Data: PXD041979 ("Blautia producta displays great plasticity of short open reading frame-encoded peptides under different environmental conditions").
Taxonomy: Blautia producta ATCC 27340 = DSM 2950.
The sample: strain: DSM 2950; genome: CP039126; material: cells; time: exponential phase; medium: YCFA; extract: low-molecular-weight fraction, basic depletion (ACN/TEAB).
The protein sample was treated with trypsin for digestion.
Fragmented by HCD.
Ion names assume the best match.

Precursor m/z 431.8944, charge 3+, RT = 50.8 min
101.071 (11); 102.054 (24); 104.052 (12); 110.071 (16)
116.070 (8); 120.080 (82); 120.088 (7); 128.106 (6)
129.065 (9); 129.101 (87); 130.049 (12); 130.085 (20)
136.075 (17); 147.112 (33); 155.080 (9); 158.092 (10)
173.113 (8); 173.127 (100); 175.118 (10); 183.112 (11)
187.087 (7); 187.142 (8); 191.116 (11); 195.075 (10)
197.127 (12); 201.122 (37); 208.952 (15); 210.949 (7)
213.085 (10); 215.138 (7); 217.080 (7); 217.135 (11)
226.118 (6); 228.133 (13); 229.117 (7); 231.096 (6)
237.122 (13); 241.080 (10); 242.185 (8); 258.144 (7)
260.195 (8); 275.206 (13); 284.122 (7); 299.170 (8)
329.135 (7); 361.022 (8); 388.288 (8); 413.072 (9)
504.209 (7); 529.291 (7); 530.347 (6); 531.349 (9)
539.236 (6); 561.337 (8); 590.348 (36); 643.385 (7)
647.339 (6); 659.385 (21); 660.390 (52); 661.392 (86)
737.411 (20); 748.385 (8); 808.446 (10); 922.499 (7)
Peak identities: 102.054 -> a1 | 120.080 -> imm F | 129.101 -> y1-H2O | 130.085 -> y1-NH3 | 147.112 -> y1 | 231.096 -> a2 | 241.080 -> b2-H2O | 275.206 -> y2 | 299.170 -> int(LNA) | 388.288 -> y3 | 539.236 -> b5-H2O | 590.348 -> y5 | 737.411 -> y6 | 808.446 -> y7 | 922.499 -> y8
Top hit: EELNAFSDIKK
Confidence: 99%
Mods: none
Molecular formula: C57H92N14O20
Precursor mass error: +0.1 ppm
Intensity explained: 35%
Source protein: Iron-sulfur cluster carrier protein (GXM18_23015, A0ABX6JD58)
Location: 32-42
Protein's organism: Blautia producta
Precursor neutral mass: 1292.661 Da